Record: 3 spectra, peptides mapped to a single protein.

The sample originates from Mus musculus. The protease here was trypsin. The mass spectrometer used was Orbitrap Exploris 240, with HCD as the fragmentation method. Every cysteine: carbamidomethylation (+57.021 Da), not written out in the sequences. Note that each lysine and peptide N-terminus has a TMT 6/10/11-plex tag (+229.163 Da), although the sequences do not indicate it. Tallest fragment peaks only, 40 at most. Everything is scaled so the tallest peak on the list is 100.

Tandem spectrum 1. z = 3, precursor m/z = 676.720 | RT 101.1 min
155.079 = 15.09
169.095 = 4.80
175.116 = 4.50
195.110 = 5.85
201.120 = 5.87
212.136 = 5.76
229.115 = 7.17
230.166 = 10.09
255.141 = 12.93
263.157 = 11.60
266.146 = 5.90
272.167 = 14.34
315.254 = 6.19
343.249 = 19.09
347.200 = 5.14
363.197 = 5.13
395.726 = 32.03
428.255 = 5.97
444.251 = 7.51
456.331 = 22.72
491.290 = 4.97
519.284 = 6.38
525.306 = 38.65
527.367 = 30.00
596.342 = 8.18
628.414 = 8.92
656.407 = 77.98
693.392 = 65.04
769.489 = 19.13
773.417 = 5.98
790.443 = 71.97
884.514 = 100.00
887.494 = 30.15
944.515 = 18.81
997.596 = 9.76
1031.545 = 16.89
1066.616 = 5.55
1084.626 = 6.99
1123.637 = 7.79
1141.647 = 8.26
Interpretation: LLAELDLSGPPPAPGVPR
ID confidence: near certain, 99%
Other possibilities: none close
Peaks accounted for:
y1 +R 175.116
y2 +P 272.167
y4 +GV 428.255
y5 +P 525.306
y5^2 263.157
y6 +A 596.342
y7 +P 693.392
y7^2 347.200
y8 +P 790.443
y8^2 395.726
y9 +P 887.494
y9^2 444.251
y10 +G 944.515
y11 +S 1031.545
b1 +L 343.249
b2 +L 456.331
b3 +A 527.367
b4 +E 656.407
b5 +L 769.489
b6 +D 884.514
b7 +L 997.596
b8 +S 1084.626
b9 +G 1141.647
y2-17 255.141
y8-17 773.417
b8-18 1066.616
b9-18 1123.637
a1 315.254
a4 628.414
internal-GP 155.079
internal-PA 169.095
internal-PP 195.110
internal-LS 201.120
internal-LD 229.115
internal-PPA 266.146
internal-PPPA 363.197
internal-PPAPGV 519.284
cleaved tag 230.166

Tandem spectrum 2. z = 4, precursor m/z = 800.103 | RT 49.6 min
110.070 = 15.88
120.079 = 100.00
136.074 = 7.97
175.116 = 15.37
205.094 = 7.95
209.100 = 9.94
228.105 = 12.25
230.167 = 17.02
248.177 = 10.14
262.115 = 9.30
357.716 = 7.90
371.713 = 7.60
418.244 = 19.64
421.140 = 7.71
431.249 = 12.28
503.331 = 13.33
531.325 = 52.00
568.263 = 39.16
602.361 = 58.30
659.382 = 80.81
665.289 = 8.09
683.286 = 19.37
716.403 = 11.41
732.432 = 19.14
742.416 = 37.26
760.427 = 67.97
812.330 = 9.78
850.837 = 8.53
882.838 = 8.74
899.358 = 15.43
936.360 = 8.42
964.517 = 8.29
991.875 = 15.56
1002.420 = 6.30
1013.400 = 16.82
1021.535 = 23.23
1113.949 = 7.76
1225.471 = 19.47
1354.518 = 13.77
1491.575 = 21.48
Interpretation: STLAGTFGGLQGDHAHEM(ox)ENSEDTYER
ID confidence: near certain, 99%
Other possibilities: none close
Peaks accounted for:
y1 +R 175.116
y4 +TYE 568.263
y5 +D 683.286
y6 +E 812.330
y7 +S 899.358
y8 +N 1013.400
b2 +ST 418.244
b3 +L 531.325
b4 +A 602.361
b5 +G 659.382
b6 +T 760.427
b8 +FG 964.517
b9 +G 1021.535
y10-64 1225.471
y11-64 1354.518
y12-64 1491.575
b6-18 742.416
a3 503.331
a6 732.432
internal-FG 205.094
internal-HA 209.100
internal-FGG 262.115
H immonium 110.070
F immonium 120.079
Y immonium 136.074
cleaved tag 230.167

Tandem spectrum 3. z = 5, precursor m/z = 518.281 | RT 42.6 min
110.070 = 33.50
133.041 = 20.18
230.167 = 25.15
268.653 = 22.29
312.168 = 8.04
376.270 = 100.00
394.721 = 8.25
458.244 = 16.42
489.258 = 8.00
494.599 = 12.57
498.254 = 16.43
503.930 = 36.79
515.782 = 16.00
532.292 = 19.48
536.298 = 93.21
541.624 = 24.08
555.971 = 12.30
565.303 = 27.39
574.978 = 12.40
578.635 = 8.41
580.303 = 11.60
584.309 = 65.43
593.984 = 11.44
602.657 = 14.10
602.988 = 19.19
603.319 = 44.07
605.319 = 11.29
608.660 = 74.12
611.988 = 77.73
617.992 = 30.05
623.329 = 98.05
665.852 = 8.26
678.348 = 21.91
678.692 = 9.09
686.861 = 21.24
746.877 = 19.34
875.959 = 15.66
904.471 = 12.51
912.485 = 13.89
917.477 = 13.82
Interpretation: SREVSLEEGRHLAGTLSCK
ID confidence: near certain, 99%
Other possibilities: none close
Peaks accounted for:
y1 +K 376.270
y2 +C 536.298
y2^2 268.653
y3 +S 623.329
y3^2 312.168
b5^2 394.721
b7^2 +LE 515.782
b8^2 +E 580.303
b10^2 +GR 686.861
b10^3 458.244
b11^3 +H 503.930
b12^3 +L 541.624
b13^3 +A 565.303
b14^2 +G 875.959
b14^3 584.309
b15^3 +T 617.992
y3-18 605.319
b10-17^2 678.348
b11-17^2 746.877
b15-18^2 917.477
H immonium 110.070
C(cam) immonium 133.041
cleaved tag 230.167

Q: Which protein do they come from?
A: GTP-binding protein REM 2 (Rem2, Q8VEL9).

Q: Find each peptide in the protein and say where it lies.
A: LLAELDLSGPPPAPGVPR (48-65), STLAGTFGGLQGDHAHEMENSEDTYER (129-155), SREVSLEEGRHLAGTLSCK (237-255).

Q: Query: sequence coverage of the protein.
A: 19% of the protein: 64 of 341 residues.